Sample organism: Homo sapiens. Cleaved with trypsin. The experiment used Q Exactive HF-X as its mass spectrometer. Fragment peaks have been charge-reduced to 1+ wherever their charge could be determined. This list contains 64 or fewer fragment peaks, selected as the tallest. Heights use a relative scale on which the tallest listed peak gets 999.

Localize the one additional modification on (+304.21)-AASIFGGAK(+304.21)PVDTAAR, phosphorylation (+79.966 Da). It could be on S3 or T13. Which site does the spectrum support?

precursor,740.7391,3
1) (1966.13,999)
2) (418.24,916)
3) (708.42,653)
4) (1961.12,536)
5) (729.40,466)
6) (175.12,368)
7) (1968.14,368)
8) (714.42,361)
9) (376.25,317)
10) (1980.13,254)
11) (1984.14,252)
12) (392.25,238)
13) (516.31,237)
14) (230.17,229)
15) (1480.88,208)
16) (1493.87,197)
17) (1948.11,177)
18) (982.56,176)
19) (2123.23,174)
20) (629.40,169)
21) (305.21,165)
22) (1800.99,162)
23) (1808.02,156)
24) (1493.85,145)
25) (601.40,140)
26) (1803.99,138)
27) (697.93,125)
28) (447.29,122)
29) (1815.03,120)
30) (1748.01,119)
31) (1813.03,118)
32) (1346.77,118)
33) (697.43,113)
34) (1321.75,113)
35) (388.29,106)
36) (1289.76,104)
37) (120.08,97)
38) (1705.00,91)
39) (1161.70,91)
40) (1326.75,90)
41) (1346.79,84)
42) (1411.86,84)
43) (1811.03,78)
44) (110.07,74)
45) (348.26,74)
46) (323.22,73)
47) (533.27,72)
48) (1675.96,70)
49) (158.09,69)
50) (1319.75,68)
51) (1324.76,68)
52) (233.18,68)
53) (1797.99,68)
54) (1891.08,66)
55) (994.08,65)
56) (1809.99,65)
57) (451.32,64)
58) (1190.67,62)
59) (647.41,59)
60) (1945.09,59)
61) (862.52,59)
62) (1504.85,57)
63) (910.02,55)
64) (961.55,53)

Checked against y4 at 418.24, y7 at 729.40 and y12 at 1493.85: S3 fits, no fit for T13. The modification is located at S3, i.e. (+304.21)-AAS(+79.97)IFGGAK(+304.21)PVDTAAR.

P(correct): 99%
Explained peaks:
120.08: Imm-F
158.09: y1-NH3
175.12: y1
305.21: tag ion
348.26: a1
376.25: b1
418.24: y4
447.29: b2
516.31: b3-H3PO4
533.27: y5
601.40: int. AK(+304.21)P
629.40: b4-H3PO4
697.43: b9-H3PO4^2
729.40: y7
961.55: b8-H3PO4
1161.70: y8
1289.76: y10
1346.77: y11
1493.85: y12
1675.96: y14-H3PO4
1705.00: b12-H3PO4
1948.11: b15-H3PO4